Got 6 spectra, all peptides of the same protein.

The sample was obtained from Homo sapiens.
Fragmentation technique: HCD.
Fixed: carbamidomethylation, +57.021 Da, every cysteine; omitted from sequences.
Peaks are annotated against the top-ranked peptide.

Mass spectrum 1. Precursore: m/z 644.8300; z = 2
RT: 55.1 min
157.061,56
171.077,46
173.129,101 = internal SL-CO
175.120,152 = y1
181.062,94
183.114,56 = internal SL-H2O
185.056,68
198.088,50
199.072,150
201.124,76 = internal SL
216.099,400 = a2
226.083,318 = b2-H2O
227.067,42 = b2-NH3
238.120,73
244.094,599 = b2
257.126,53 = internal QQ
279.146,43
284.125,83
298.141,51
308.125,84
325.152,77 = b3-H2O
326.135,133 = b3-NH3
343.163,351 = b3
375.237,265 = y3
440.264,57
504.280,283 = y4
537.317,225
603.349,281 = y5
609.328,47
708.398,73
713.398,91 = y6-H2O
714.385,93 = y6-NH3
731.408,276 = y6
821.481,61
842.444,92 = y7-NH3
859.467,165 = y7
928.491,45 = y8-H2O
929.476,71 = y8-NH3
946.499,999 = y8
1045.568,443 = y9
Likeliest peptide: NEVSQQVESLR - 99%

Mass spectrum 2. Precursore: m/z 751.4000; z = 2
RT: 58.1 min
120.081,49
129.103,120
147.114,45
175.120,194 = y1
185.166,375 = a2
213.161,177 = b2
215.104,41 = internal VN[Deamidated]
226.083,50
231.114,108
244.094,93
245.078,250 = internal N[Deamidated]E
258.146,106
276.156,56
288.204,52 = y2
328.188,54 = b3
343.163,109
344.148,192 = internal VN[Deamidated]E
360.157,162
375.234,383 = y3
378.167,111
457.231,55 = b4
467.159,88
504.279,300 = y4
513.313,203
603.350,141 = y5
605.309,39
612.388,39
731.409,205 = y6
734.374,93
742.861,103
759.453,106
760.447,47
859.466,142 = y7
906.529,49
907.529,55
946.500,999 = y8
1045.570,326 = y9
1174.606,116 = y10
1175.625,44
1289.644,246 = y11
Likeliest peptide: LVN[Deamidated]EVSQQVESLR - 99%

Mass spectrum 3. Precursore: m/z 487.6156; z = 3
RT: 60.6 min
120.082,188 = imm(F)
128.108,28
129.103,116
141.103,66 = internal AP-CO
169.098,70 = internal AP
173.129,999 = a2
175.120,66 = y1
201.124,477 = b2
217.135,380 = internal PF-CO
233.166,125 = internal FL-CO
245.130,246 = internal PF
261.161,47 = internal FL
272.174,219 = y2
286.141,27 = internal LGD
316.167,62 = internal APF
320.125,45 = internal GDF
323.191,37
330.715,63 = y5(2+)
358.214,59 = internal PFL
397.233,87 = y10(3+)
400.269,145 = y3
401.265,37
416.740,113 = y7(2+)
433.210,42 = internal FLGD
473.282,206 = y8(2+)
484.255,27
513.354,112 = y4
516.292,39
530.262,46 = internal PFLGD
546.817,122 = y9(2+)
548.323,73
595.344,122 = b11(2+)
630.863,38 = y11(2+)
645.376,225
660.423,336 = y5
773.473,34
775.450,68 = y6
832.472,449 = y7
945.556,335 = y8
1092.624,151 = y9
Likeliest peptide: SLAPFLGDFLKPR - 99%

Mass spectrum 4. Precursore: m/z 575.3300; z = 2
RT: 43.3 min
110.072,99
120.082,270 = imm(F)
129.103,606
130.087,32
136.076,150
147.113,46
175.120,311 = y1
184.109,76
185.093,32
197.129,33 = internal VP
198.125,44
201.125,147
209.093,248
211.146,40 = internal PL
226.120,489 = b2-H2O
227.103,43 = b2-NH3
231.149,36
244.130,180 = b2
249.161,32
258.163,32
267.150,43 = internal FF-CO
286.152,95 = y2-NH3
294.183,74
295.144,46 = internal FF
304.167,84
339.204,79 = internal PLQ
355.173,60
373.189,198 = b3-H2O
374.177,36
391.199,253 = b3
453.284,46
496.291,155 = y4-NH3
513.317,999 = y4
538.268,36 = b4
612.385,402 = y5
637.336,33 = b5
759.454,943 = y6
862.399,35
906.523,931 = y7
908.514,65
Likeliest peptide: DKFFVPLQR - 90%

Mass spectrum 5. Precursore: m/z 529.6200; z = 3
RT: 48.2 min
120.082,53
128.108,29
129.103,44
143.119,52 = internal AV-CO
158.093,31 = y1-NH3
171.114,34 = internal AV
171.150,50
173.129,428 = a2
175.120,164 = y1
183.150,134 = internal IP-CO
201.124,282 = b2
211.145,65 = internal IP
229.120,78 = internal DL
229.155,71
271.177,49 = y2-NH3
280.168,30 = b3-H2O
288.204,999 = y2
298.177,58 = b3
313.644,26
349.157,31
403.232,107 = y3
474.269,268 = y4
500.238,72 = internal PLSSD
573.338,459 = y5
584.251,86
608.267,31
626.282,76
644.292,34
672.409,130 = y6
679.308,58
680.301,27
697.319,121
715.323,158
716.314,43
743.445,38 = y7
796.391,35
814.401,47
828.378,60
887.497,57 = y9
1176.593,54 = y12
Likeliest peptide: SIPLSSDGSAVVADLR - 99%

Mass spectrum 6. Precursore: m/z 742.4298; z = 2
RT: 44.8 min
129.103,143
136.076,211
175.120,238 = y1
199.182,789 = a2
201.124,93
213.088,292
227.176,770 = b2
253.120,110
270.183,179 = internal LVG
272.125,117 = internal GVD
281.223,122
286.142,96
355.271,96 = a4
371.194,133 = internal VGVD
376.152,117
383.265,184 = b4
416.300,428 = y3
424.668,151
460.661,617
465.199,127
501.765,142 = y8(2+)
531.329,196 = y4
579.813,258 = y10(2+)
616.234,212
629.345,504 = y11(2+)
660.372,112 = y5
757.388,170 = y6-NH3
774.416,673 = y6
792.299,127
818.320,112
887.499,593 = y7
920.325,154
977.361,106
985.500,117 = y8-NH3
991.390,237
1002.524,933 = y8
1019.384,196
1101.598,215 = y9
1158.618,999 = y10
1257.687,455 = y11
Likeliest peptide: LLVGVDINEDKLR - 99%

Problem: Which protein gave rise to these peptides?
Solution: Small RNA 2'-O-methyltransferase (HENMT1, Q5T8I9).

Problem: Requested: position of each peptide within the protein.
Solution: LLVGVDINEDKLR (73-85), SLAPFLGDFLKPR (90-102), LVNEVSQQVESLR (271-283), NEVSQQVESLR (273-283), DKFFVPLQR (337-345), SIPLSSDGSAVVADLR (369-384).

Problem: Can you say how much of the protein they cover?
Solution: The covered part amounts to 64 of 393 residues (16%).